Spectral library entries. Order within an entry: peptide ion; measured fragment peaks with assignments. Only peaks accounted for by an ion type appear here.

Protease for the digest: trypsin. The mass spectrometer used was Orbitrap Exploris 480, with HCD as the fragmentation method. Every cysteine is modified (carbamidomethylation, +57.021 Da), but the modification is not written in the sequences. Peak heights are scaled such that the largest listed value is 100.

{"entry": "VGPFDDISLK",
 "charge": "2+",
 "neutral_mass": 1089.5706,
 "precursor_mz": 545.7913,
 "peak_list": [[467.747, 100, "y8^2"], [837.434, 94, "y7"], [120.081, 90, "imm. F"], [690.372, 76, "y6"], [991.509, 57, "y9"], [129.102, 46, "a2"], [147.113, 30, "y1"], [934.491, 28, "y8"], [157.097, 24, "b2"], [496.259, 21, "y9^2"], [347.229, 18, "y3"], [460.315, 16, "y4"], [575.344, 16, "y5"], [130.086, 15, "y1-NH3"], [475.183, 13, "int PFDD"]]}
Probability: 99%

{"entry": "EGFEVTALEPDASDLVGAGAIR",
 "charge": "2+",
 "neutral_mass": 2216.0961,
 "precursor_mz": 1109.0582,
 "peak_list": [[1241.648, 100, "y13"], [1370.691, 37, "y14"], [1483.775, 25, "y15"], [1655.867, 20, "y17"], [1554.810, 14, "y16"], [463.182, 12, "b4"], [716.325, 10, "b7-H2O"], [734.335, 10, "b7"], [544.321, 9, "y6"], [847.417, 8, "b8"], [1029.567, 8, "y11"], [976.459, 8, "b9"], [445.171, 7, "b4-H2O"], [562.251, 7, "b5"], [334.139, 7, "b3"], [645.286, 7, "b6-H2O"], [120.081, 7, "imm. F"], [829.406, 6, "b8-H2O"], [534.256, 6, "a5"], [756.474, 6, "y8"], [277.118, 5, "int FE"], [1352.681, 5, "y14-H2O"], [1044.531, 4, "y21^2"], [175.119, 4, "y1"], [316.130, 4, "b3-H2O"], [663.298, 4, "b6"], [433.210, 3, "int GFEV"], [416.264, 3, "y4"], [1754.928, 3, "y18"], [1144.589, 3, "y12"], [544.238, 3, "b5-H2O"], [376.186, 3, "int FEV"], [187.071, 2, "b2"], [819.426, 2, "y17-H2O^2"]]}
Probability: 99%